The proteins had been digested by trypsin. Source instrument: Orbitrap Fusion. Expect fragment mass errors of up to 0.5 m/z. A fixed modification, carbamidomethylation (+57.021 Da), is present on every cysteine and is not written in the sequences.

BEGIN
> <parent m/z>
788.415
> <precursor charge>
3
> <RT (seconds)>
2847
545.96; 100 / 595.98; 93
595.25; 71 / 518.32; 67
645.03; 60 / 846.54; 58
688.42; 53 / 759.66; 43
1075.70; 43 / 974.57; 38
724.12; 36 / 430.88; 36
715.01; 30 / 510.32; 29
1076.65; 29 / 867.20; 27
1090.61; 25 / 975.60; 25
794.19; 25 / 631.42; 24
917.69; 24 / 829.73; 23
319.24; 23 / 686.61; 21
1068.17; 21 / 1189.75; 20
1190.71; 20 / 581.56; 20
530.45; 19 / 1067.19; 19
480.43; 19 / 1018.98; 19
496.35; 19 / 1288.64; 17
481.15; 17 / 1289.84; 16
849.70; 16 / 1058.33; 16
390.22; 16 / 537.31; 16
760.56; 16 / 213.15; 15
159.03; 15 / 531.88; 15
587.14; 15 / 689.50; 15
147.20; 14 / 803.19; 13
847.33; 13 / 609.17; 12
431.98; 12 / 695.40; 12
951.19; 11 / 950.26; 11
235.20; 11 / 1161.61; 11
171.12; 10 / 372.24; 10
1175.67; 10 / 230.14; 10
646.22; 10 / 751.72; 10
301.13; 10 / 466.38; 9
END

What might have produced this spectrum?
1. (+42.01)-STPHSDRPVAVVTGASAGIGAATAK (prob. 99%)

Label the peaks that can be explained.
147.20 y1, 213.15 b2-H2O, 319.24 y3, 372.24 y4-H2O, 390.22 y4, 510.32 b9++, 518.32 y6, 545.96 b10++, 595.25 b11++, 631.42 y7, 645.03 b12++, 686.61 b13-H2O++, 688.42 y8, 689.50 y8 13C, 695.40 b13++, 715.01 b14-H2O++, 724.12 b14++, 759.66 b15++, 794.19 b16-H2O++, 803.19 b16++, 846.54 y10, 867.20 b18++, 917.69 y11, 950.26 y21++, 974.57 y12, 975.60 y12 13C, 1067.19 y23++, 1075.70 y13, 1076.65 y13 13C, 1090.61 b10, 1161.61 a11, 1189.75 b11, 1288.64 b12, 1289.84 b12 13C

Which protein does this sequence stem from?
Short-chain dehydrogenase/reductase SDR (MSMEI_0908, I7FEW0), residues 2 to 26.

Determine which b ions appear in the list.
b9, b10, b11, b12, b13, b14, b15, b16 and b18.

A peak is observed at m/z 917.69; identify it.
m/z 917.69 is identified as y11, representing the last 11 residues (ASAGIGAATAK), charge 1+.